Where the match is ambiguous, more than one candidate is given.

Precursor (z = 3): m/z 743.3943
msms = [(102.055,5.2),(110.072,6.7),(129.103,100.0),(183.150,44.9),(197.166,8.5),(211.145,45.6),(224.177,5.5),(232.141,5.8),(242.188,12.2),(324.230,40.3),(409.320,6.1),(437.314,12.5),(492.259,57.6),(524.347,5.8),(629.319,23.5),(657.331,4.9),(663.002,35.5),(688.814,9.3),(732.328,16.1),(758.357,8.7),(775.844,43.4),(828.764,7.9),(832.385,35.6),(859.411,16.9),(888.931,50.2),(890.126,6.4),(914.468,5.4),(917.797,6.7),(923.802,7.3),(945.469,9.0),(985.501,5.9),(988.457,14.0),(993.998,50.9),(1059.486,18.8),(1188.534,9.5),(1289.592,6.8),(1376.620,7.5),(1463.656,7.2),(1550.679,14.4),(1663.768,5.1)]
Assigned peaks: 232.141 [y2 +GR], 492.259 [y4 +PY], 629.319 [y5 +H], 758.357 [y6 +E], 859.411 [y7 +T], 988.457 [y8 +E], 1059.486 [y9 +A], 1188.534 [y10 +E], 1289.592 [y11 +T], 1376.620 [y12 +S], 688.814 [y12^2], 1463.656 [y13 +S], 732.328 [y13^2], 1550.679 [y14 +S], 775.844 [y14^2], 1663.768 [y15 +L], 832.385 [y15^2], 888.931 [y16^2 +L], 945.469 [y17^2 +I], 993.998 [y18^2 +P], 663.002 [y18^3], 242.188 [b2 +KI], 224.177 [b2-H2O], 183.150 [int(IP-CO)], 211.145 [int(IP)], 324.230 [int(IPI)], 437.314 [int(IPIL)], 524.347 [int(PILLS)], 102.055 [E immonium], 110.072 [H immonium]
Top hit: KIPILLSSSTEAETEHPYGR
Posterior probability: 0.99
PTMs: none
Elemental formula: C98H158N26O33
Matched intensity: 80%
Cleavages seen: 16 of 19
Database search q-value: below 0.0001
Organism: Acididesulfobacillus acetoxydans
Precursor neutral mass: 2227.161 Da

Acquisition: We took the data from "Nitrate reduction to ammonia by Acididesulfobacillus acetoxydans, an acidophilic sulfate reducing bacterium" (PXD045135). The sample material stems from Acididesulfobacillus acetoxydans. Sample conditions: strain: DSM 29876; material: cells; medium: anoxic basal medium with glycerol and yeast extract; time: mid-exponential phase; treatment: nitrate as electron acceptor (20 mM nitrate). Digestion was done with trypsin. Setup: Orbitrap Exploris 480, HCD.